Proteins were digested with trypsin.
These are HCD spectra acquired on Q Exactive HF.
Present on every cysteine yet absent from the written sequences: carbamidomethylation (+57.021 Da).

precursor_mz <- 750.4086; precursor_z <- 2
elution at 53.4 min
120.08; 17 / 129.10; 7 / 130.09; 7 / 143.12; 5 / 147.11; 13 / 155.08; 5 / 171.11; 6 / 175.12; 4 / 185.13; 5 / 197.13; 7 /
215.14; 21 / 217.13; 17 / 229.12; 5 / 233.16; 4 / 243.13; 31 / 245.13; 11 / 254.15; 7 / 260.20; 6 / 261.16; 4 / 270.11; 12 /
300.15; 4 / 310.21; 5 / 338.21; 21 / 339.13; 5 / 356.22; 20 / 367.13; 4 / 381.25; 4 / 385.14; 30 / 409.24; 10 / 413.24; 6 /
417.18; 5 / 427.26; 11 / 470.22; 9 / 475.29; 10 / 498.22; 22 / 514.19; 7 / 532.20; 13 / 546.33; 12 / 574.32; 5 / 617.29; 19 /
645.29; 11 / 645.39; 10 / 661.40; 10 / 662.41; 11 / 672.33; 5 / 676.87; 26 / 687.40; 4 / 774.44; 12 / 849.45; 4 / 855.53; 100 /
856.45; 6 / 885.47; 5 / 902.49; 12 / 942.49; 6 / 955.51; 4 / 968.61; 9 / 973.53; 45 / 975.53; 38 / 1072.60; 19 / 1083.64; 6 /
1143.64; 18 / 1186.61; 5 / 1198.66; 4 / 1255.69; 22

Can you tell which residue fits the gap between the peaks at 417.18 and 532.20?
A residue mass of 115.03, that of aspartate (D), matches the observed gap of 115.02.

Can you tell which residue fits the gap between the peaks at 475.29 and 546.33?
Observed 71.04, residue mass 71.04, matched to alanine (A).

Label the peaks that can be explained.
y1 +K 147.11
y2 +L 260.20
y5 +GSA 475.29
y6 +A 546.33
y7 +V 645.39
y9 +PI 855.53
y10 +I 968.61
y11 +D 1083.64
y12 +D 1198.66
y13 +G 1255.69
y14^2 +P 676.87
b2 +FP 245.13
b4 +GD 417.18
b5 +D 532.20
b6 +I 645.29
y1-H2O 129.10
y1-NH3 130.09
b5-H2O 514.19
a2 217.13
a6 617.29
int. PGD 270.11
int. PIV 310.21
int. PIVA 381.25
int. PGDD 385.14
int. PGDDI 498.22
immonium F 120.08

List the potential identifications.
FPGDDIPIVAGSALK - 0.99

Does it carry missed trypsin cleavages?
Missed sites: 0.